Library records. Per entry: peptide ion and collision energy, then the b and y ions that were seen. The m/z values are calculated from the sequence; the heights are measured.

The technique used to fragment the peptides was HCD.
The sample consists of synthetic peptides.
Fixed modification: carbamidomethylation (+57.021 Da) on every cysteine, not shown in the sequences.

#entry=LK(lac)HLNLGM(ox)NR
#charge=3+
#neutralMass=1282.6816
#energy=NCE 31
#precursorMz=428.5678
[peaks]
175.1190,100 [y1];218.6023,5 [y3++];247.1130,10 [y4++];282.6788,4 [b4++];289.1619,6 [y2];303.6550,3 [y5++];314.2074,24 [b2];339.7003,91 [b5++];396.2423,14 [b6++];424.7531,10 [b7++]
436.1973,30 [y3];451.2664,65 [b3];485.7480,20 [y8++];493.2188,73 [y4];498.2708,1 [b8++];555.2922,7 [b9++];564.3504,18 [b4];585.8060,29 [y9++];606.3028,24 [y5];678.3933,54 [b5]
720.3458,15 [y6];833.4298,7 [y7];848.4988,2 [b7]
END

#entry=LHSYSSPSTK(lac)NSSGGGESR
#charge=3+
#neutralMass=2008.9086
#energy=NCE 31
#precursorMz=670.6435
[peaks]
175.1190,23 [y1];251.1503,48 [b2];253.1219,20 [y5++];262.1510,37 [y2];325.1486,4 [y7++];338.1823,13 [b3];391.1936,2 [y3];448.2150,13 [y4];501.2456,2 [b4];505.2365,20 [y5]
525.7441,9 [y10++];562.2579,100 [y6];576.2680,2 [y11++];580.7828,2 [b10++];588.2776,12 [b5];619.7840,3 [y12++];637.8042,11 [b11++];649.2900,87 [y7];668.3104,9 [y13++];675.3097,43 [b6]
681.3203,12 [b12++];736.3220,58 [y8];755.3424,2 [y15++];772.3624,9 [b7];850.3649,93 [y9];859.3945,16 [b8];880.3901,2 [y17++];960.4421,34 [b9];1050.4811,7 [y10];1160.5582,15 [b10]
1274.6012,1 [b11];1335.6135,1 [y13]
END

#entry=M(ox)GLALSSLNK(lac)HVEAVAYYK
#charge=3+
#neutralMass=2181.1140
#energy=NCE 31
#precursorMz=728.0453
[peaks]
147.1128,65 [y1];205.0641,91 [b2];310.1761,57 [y2];318.1482,100 [b3];389.1853,40 [b4];473.2395,47 [y3];544.2766,23 [y4];552.2919,13 [b10++];589.3014,14 [b6];643.3450,22 [y5]
697.3591,29 [y11++];714.3821,36 [y6];770.3954,6 [b14++];840.9332,39 [y14++];843.4247,51 [y7];855.4482,4 [b16++];897.4753,31 [y15++];903.4604,2 [b9];932.9938,32 [y16++];936.9799,5 [b17++]
942.4931,37 [y8];989.5358,4 [y17++];1079.5520,26 [y9];1240.6354,2 [b11];1279.6681,9 [y10];1393.7111,24 [y11];1468.7465,1 [b13];1506.7952,4 [y12]
END

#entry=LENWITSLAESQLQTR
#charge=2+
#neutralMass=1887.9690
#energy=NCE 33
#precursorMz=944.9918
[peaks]
175.1190,12 [y1];243.1339,16 [b2];276.1666,4 [y2];357.1768,34 [b3];404.2252,8 [y3];517.3093,6 [y4];543.2562,12 [b4];645.3679,4 [y5];656.3402,2 [b5];732.3999,23 [y6]
757.3879,1 [b6];844.4199,2 [b7];861.4424,23 [y7];932.4796,47 [y8];1028.5411,2 [b9];1045.5636,22 [y9];1132.5957,37 [y10];1233.6433,100 [y11];1346.7274,39 [y12];1532.8068,6 [y13]
1646.8496,3 [y14]
END